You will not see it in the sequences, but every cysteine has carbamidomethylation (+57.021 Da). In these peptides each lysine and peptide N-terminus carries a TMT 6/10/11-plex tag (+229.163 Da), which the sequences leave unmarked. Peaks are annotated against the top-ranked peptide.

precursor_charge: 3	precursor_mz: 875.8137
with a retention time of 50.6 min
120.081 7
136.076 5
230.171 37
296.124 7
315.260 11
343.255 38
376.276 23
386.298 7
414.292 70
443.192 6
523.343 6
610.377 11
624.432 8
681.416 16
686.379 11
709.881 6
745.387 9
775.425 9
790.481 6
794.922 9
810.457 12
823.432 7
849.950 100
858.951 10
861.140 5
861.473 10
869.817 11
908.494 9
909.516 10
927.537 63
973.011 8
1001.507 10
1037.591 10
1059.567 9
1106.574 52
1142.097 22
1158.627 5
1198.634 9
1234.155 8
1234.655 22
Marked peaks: none made
Peptide call: no reliable match

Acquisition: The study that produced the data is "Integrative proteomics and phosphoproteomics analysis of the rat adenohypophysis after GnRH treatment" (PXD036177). The sample was sourced from Rattus norvegicus. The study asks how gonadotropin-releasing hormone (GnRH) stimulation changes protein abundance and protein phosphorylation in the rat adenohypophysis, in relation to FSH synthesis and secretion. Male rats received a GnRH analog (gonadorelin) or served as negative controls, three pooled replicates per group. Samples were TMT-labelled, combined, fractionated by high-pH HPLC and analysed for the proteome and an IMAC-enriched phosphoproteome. Experimental condition: material: adenohypophysis; multiplexed conditions: negative control and GnRH (gonadorelin) treated. Digestion was done with trypsin. Mass spectrometer: Q Exactive HF. Fragmentation method: HCD.